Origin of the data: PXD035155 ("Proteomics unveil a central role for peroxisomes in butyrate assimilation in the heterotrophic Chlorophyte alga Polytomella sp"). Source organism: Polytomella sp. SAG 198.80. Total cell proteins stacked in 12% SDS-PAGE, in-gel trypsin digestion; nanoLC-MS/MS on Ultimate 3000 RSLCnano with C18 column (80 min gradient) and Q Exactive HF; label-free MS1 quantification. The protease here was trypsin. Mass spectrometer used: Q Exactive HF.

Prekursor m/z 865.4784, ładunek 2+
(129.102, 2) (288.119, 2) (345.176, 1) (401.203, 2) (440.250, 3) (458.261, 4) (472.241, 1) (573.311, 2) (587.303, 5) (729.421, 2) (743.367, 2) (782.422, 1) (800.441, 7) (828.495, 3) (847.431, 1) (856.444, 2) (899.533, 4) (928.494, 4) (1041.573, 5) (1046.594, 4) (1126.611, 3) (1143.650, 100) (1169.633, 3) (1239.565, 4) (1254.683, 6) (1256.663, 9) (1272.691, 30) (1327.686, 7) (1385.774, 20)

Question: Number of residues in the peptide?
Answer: It contains 15 residues.

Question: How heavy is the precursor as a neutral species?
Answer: 1728.942 Da, calculated as (m/z − 1.00728) × 2.

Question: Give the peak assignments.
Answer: b3 = 345.176, b4-18 = 440.250, b4 = 458.261, b5 = 587.303, y6 = 729.421, y7 = 828.495, y8 = 899.533, y9 = 1046.594, y10 = 1143.650, y11-18 = 1254.683, y11 = 1272.691, y12 = 1385.774

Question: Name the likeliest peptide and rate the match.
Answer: TDKLEPFAVAQEIIR
Confidence: confident

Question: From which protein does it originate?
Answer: 3-hydroxyacyl-CoA dehydrogenase (PPAR00522_LOCUS4198, A0A7S0UTE4, Polytomella parva), residues 211 to 225.

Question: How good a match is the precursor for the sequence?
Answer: Theoretical m/z = 865.4778, thus error = +0.7 ppm.

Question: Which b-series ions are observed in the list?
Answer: b3, b4 and b5.

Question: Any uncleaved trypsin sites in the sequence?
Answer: 1 in total, after K3.